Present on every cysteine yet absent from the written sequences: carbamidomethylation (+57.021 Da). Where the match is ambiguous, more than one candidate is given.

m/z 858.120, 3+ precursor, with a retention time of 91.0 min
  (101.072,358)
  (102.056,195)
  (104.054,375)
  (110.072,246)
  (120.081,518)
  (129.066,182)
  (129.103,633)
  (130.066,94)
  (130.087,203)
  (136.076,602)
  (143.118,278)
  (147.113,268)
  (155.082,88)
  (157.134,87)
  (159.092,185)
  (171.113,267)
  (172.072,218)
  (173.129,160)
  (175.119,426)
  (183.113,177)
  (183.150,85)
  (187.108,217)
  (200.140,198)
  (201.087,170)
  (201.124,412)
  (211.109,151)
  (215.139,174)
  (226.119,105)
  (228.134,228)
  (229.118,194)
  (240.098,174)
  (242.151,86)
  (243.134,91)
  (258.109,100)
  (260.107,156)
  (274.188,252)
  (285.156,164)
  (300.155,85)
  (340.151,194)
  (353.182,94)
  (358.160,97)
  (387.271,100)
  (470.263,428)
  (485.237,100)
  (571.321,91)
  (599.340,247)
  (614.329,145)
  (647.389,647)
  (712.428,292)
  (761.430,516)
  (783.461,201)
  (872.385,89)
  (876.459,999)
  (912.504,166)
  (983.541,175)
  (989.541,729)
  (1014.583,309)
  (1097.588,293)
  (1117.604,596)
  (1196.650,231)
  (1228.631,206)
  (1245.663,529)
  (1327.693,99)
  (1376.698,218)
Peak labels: 101.072 [imm Q], 102.056 [imm E], 104.054 [imm M], 136.076 [imm Y], 175.119 [y1], 201.087 [int(AE)], 201.124 [int(LD-CO)], 215.139 [int(EL-CO)], 229.118 [int(LD)], 242.151 [int(QL)], 243.134 [int(EL)], 260.107 [int(MQ)], 274.188 [y2], 285.156 [int(ANV)], 340.151 [int(DEL-H2O)], 358.160 [int(DEL)], 387.271 [y3], 485.237 [int(QQLD)], 599.340 [b5], 614.329 [y10-H2O²⁺], 647.389 [y5], 712.428 [b6], 761.430 [y6], 783.461 [b7], 876.459 [y7], 912.504 [b8], 983.541 [b9], 989.541 [y8], 1097.588 [b10], 1117.604 [y9], 1196.650 [b11], 1228.631 [y10-NH3], 1245.663 [y10], 1327.693 [b12], 1376.698 [y11]
Possible identities:
1. LKDELLAEANVMQQLDNPYIVR (confidence 0.99)
Modifications: none; Calculated monoisotopic mass: 2571.3367 Da; Share of listed intensity explained: 64%; Bond coverage: 16 of 21; From protein: Tyrosine-protein kinase SYK (SYK, P43405); Taxon: Homo sapiens; Observed mass: 2571.338 Da

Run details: The origin of the sample is Homo sapiens. Sample details: material: kidney tissue; method: LC-MS/MS, Q Exactive HF. For these spectra the fragmentation method was HCD.